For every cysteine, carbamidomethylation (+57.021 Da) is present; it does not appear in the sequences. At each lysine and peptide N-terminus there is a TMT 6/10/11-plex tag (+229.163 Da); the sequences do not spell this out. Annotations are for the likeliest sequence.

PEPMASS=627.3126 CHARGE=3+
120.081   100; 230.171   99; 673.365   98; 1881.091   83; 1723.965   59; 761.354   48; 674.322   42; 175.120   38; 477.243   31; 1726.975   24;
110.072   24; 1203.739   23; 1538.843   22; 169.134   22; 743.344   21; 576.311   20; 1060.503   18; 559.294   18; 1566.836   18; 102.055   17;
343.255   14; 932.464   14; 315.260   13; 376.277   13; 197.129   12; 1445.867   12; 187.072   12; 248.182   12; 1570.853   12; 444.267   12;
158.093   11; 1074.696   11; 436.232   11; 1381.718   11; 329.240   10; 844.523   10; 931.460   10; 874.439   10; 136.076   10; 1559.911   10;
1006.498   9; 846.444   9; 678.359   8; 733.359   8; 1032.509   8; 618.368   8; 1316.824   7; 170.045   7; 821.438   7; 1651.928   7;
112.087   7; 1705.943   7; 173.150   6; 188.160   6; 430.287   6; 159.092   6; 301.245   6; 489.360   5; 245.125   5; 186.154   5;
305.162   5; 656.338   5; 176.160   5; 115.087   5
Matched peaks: y1 +R at 175.120; y4 +TNS at 477.243; y5 +V at 576.311; y6 +P at 673.365; y9 +GEF at 1006.498; b1 +V at 329.240; b2 +D at 444.267; b3 +D at 559.294; b4 +D at 674.322; b5 +S at 761.354; b6 +L at 874.439; b7 +G at 931.460; b8 +E at 1060.503; y1-NH3 at 158.093; y2-NH3 at 245.125; y6-NH3 at 656.338; b5-H2O at 743.344; a1 at 301.245; a5 at 733.359; a6 at 846.444; a8 at 1032.509; int(PV-CO) at 169.134; int(GE) at 187.072; int(PV) at 197.129; imm E at 102.055; imm R-NH3 at 112.087; imm F at 120.081; intact tag at 230.171
Peptide call: VDDDSLGEFPVTNSR [firm]
Share of listed intensity explained: 58%; Bond coverage: 12 of 14; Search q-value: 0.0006; Taxon: Homo sapiens; Neutral mass: 1878.916 Da; Order not fixed by the main ion series: T12-S14

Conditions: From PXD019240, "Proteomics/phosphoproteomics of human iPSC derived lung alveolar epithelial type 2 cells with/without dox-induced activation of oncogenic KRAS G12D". Sample from Homo sapiens. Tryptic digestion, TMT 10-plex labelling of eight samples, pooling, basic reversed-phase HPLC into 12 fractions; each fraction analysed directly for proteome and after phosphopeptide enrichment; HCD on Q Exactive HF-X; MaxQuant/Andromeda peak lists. Sample conditions: strain: iPSC line with NKX2-1 GFP and SFTPC tdTomato reporters; material: iPSC-derived alveolar epithelial type 2 cells; genotype: doxycycline-inducible KRAS G12D in AAVS1; extract: whole proteome; tmt mix: doxycycline vs vehicle. Digested with trypsin. The instrument in this experiment was Q Exactive HF-X. The peak lists were processed by MaxQuant, which moves fragments of known charge to their 1+ m/z.